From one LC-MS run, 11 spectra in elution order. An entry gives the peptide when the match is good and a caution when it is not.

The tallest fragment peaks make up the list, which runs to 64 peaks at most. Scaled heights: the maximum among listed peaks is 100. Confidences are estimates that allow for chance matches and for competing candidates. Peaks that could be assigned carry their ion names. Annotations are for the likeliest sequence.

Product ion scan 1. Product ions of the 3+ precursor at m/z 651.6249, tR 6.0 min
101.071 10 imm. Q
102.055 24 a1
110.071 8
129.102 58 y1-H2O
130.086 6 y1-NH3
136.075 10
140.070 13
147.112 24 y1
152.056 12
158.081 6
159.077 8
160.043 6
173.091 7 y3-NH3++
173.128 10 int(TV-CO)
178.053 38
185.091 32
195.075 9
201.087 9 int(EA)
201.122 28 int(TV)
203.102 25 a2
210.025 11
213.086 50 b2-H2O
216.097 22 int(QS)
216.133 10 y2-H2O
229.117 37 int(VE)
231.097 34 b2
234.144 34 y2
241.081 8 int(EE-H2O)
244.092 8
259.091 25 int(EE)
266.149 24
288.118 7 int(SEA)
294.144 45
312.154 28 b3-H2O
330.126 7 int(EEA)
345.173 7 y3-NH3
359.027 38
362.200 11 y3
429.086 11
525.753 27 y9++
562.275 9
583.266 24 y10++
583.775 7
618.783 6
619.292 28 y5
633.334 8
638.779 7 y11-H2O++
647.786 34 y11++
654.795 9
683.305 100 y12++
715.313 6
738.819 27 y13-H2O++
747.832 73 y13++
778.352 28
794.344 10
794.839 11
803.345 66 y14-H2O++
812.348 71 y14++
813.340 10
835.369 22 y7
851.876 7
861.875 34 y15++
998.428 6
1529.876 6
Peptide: ETVEEAEDSKSEAE(+57.02)QSK - less likely; ETVEEAEDSKSE(+57.02)AEQSK - less likely; ETVEEAEDSK(+57.02)SEAEQSK - less likely

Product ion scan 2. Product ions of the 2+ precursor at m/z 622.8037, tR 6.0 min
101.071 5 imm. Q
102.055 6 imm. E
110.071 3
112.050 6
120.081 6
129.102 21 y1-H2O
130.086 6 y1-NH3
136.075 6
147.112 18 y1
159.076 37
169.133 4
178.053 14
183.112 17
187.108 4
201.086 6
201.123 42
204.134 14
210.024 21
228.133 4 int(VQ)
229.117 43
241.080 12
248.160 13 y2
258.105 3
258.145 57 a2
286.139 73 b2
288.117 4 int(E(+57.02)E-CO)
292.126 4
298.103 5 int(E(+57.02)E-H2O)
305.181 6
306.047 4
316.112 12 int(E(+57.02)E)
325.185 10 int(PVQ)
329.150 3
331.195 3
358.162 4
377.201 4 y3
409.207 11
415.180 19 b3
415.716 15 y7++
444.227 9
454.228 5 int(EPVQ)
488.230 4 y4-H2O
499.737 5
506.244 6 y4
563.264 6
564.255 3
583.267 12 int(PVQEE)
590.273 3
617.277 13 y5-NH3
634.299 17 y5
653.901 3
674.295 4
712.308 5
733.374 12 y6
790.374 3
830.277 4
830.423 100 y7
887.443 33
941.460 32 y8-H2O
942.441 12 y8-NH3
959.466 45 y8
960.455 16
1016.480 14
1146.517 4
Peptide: VE(+57.02)EPVQEETK - about even; (+57.02)-VEEPVQEETK - less likely

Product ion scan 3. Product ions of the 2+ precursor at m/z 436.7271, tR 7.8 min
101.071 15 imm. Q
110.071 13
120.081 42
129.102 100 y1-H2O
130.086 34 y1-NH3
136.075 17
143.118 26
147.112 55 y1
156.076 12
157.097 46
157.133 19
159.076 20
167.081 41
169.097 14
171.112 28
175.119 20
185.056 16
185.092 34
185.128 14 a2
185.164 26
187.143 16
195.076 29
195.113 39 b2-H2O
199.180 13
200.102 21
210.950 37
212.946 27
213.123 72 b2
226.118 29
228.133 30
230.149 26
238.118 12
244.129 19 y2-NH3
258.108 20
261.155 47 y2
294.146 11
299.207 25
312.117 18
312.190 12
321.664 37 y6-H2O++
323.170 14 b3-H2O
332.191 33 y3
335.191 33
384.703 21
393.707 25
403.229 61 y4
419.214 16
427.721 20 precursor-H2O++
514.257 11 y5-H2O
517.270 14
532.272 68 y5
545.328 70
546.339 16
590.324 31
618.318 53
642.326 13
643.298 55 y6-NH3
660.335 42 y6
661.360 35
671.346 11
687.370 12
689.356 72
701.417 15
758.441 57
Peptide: (+27.99)-LAQEAANK - highly likely
Monoisotopic mass: 871.4399 Da | Share of listed intensity explained: 38% | Cleavages seen: 6 of 7 | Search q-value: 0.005 | Species: Dictyostelium discoideum

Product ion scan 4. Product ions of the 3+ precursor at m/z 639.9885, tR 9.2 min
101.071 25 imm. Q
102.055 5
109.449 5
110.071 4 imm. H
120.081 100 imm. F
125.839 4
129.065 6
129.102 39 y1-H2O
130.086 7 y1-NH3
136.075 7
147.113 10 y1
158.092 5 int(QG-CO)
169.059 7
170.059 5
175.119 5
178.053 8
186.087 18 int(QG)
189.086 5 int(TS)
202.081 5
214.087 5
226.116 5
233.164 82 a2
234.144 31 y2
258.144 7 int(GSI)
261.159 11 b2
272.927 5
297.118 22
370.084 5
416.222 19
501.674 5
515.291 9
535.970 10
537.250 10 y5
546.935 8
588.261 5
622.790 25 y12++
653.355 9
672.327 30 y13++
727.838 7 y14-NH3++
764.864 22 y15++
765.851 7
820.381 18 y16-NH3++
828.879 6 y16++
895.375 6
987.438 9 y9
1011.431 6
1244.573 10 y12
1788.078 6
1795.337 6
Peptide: FIQGQVGSIANHQTSDSK as its M+1 isotope - highly likely
Monoisotopic mass: 1915.9388 Da | Share of listed intensity explained: 71% | Cleavages seen: 8 of 17 | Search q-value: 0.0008 | Species: Dictyostelium discoideum

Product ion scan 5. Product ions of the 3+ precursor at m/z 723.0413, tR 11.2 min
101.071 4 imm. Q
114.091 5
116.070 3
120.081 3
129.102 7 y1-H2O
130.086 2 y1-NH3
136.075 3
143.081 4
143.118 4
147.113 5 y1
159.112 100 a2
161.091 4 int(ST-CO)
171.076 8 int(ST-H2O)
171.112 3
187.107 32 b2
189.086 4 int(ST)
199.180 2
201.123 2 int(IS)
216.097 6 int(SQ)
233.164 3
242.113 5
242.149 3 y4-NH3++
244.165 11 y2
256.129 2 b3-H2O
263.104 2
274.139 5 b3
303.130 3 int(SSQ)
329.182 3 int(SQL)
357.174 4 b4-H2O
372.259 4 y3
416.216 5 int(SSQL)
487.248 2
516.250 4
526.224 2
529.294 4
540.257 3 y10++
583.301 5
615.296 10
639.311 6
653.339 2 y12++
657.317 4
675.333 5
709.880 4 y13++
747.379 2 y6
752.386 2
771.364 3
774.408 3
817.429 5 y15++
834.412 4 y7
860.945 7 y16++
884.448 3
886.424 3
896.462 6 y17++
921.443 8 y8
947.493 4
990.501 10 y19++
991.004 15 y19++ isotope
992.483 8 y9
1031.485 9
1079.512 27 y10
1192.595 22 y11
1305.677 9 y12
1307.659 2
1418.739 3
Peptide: SVSTASSQLIISASSC(+57.02)SQKPK as its M+1 isotope - almost certain
Monoisotopic mass: 2165.0998 Da | Share of listed intensity explained: 76% | Cleavages seen: 16 of 20 | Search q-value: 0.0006 | Species: Dictyostelium discoideum

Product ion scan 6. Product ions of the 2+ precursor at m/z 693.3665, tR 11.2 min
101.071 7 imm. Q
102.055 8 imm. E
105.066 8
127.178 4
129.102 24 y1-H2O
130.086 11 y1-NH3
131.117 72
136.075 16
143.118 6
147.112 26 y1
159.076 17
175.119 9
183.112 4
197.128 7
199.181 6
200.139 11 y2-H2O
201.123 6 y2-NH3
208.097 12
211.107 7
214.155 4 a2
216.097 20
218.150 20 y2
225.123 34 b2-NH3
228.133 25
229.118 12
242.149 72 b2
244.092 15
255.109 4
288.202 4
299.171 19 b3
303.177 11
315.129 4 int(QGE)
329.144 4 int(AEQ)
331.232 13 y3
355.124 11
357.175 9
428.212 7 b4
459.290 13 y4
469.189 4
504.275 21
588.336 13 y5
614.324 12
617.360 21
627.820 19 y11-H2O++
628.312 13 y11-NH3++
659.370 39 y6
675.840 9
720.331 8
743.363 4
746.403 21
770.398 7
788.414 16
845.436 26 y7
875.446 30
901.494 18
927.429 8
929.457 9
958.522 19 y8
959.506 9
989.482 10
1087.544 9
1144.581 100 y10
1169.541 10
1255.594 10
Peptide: LQGELE(+57.02)AEQLAK - less likely; LQGE(+57.02)LEAEQLAK - less likely

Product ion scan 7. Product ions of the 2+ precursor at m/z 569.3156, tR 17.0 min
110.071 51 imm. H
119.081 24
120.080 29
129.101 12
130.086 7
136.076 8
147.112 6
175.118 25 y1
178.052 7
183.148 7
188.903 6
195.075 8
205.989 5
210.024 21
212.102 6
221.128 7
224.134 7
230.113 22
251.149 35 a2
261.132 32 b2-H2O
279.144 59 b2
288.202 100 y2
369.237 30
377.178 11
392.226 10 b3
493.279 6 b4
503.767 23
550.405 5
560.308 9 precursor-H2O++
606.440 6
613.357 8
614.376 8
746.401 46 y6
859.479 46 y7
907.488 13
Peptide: (+27.99)-IHLTEIDLR - highly likely
Monoisotopic mass: 1136.6190 Da | Share of listed intensity explained: 60% | Cleavages seen: 5 of 8 | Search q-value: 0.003 | Species: Dictyostelium discoideum

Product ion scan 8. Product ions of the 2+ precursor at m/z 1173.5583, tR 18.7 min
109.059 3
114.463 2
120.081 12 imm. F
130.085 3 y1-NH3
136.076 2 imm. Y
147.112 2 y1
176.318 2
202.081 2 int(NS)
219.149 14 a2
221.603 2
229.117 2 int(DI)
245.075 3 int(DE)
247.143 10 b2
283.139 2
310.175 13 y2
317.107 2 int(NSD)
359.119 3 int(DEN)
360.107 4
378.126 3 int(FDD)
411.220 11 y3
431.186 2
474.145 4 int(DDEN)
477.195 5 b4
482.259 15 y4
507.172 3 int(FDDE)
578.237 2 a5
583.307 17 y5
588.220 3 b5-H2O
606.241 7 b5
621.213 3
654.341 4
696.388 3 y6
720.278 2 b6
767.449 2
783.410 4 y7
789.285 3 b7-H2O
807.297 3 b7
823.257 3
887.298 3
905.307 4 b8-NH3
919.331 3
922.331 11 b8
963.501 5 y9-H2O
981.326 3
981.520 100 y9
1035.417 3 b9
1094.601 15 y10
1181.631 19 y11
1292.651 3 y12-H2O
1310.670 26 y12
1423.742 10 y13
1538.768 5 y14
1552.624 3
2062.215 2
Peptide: VFDDENSDIESLPTSLTATYK as its M+1 isotope - almost certain
Monoisotopic mass: 2344.0958 Da | Share of listed intensity explained: 89% | Cleavages seen: 17 of 20 | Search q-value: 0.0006 | Species: Dictyostelium discoideum

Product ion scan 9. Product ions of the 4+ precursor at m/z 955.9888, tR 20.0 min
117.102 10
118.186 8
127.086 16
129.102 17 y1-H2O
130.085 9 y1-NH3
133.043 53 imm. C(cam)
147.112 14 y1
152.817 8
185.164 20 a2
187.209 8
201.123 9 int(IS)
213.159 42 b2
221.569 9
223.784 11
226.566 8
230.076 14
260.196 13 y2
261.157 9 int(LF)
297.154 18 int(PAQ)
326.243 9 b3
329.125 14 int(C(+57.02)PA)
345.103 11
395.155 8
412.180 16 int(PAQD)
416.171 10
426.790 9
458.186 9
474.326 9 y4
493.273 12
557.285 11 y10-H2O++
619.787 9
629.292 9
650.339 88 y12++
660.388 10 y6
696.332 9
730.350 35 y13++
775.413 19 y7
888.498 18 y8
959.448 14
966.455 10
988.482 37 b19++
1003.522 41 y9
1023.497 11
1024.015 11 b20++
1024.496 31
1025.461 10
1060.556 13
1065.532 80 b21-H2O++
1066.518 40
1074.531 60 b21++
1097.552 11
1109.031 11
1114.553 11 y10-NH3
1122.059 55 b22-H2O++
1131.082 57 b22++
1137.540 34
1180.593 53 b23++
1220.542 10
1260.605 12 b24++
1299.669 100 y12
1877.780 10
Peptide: IVLFAISEHVENAGVHSGDATIVC(+57.02)PAQDLDDATILK as its M+2 isotope - highly likely
Monoisotopic mass: 3817.9197 Da | Share of listed intensity explained: 71% | Cleavages seen: 15 of 35 | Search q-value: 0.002 | Species: Dictyostelium discoideum

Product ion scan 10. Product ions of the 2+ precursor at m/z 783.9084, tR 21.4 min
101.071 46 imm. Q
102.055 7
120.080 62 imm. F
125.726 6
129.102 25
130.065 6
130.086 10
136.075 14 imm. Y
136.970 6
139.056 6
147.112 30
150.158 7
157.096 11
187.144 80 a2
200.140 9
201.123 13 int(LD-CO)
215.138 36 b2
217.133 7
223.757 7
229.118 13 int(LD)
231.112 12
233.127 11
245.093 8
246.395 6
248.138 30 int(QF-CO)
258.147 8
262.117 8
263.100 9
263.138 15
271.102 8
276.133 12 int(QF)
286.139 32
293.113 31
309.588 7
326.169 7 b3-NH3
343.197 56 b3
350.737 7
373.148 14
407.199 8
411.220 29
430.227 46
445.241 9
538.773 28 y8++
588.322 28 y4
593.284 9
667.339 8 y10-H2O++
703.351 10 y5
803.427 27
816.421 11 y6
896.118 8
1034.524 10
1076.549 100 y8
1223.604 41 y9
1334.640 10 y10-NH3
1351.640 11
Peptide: TIQFPYLDQWVR as its M+1 isotope - almost certain
Monoisotopic mass: 1564.8038 Da | Share of listed intensity explained: 56% | Cleavages seen: 6 of 11 | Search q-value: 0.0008 | Species: Dictyostelium discoideum

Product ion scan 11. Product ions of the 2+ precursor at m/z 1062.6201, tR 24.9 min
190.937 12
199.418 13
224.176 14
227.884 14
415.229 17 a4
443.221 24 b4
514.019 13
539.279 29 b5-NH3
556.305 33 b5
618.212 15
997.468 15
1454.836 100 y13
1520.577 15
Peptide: ITNNLIPITIEQLTLGEIK as its M+1 isotope - about even

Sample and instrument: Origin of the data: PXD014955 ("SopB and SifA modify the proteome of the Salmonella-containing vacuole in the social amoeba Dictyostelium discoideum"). The study's record names Dictyostelium discoideum and Salmonella enterica subsp. enterica serovar Typhimurium str. 14028S. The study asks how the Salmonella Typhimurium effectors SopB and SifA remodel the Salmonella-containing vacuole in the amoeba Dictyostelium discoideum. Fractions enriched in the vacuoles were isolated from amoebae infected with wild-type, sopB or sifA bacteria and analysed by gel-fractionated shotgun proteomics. Vacuole-enriched fractions run on NuPAGE 4-12% gel, each lane cut into 10 slices, reduced, alkylated, in-gel trypsin digestion, C18 desalting; nano-LC (EASY-nLC 1000, 15 cm C18, 30 min gradient) on Q Exactive Plus, DDA top-10 HCD. The sample: fraction: gel slice 2. Digested with trypsin. Fragmentation was done with HCD.